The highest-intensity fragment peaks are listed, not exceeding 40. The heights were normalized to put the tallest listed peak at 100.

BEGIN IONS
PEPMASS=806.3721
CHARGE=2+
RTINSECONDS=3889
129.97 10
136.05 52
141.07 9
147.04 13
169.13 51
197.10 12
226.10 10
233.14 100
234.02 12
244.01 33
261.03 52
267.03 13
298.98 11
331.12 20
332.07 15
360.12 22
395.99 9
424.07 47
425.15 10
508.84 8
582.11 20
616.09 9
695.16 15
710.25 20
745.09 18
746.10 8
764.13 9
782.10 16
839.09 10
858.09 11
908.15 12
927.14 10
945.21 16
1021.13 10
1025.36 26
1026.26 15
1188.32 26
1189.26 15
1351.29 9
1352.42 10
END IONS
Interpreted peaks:
147.04: y1
244.01: y2
331.12: y3
710.25: y6
1025.36: y9
1188.32: y10
261.03: b2
424.07: b3
129.97: y1-NH3
226.10: y2-H2O
233.14: a2
395.99: a3
616.09: a5
136.05: Y immonium
425.15: b3 isotope
1026.26: y9 isotope
1189.26: y10 isotope
Potential peptides:
1. M(ox)LYYGEEHELSPK (99%)
Modified residues: oxidation on M1 | Monoisotopic mass: 1610.7287 Da | Mass error: +0.6 ppm | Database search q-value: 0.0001 | From protein: Laminin subunit alpha-4 (LAMA4, Q16363) | Protein's organism: Homo sapiens | Order taken from the database: M1-L2, G5-E7, H8-L10

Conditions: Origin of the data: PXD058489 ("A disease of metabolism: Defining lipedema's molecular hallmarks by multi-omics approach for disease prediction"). The specimen is from Homo sapiens. The sample: run type: fraction series; material: subcutaneous adipose tissue; fraction: gel slice 1. Cleavage enzyme: trypsin. Tandem mass spectra were obtained on Orbitrap Fusion Lumos. Fragment tolerance: 0.5 m/z.